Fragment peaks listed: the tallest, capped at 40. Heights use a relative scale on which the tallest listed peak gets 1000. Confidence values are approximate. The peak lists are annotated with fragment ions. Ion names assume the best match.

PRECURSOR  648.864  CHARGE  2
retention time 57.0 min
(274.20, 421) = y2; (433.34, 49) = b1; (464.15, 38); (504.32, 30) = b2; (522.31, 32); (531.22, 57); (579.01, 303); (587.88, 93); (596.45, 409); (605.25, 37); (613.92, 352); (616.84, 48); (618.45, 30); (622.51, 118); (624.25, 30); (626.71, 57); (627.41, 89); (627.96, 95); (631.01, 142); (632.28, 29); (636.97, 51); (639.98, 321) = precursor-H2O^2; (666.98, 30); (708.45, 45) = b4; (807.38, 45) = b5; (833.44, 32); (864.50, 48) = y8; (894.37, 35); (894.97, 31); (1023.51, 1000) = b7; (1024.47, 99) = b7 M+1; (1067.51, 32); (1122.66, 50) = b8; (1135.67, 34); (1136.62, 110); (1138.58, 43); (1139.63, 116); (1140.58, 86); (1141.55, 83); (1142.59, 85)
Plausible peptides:
- [+304.2071]-QAGFVTDVR: almost certain, 99%
PTMs: a TMTpro tag on the N-terminus; Explained intensity: 44%; Bonds covered: 6 of 8; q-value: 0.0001; Source protein: Lipoprotein (KY5_5034c, A0A291QEL8); Measured neutral mass: 1295.713 Da

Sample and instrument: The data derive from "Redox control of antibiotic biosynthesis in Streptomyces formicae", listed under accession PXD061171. The sample material stems from Streptomyces formicae. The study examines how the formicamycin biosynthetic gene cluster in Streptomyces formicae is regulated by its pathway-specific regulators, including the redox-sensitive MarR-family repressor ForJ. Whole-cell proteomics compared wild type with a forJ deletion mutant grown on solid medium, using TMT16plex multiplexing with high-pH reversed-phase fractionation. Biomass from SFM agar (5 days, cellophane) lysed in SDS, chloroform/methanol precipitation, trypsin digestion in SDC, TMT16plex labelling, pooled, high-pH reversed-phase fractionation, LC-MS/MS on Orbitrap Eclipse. Proteins were digested with trypsin. The measurements used Orbitrap Eclipse as the mass spectrometer and CID for fragmentation. Fragment m/z values are accurate only to about 0.5.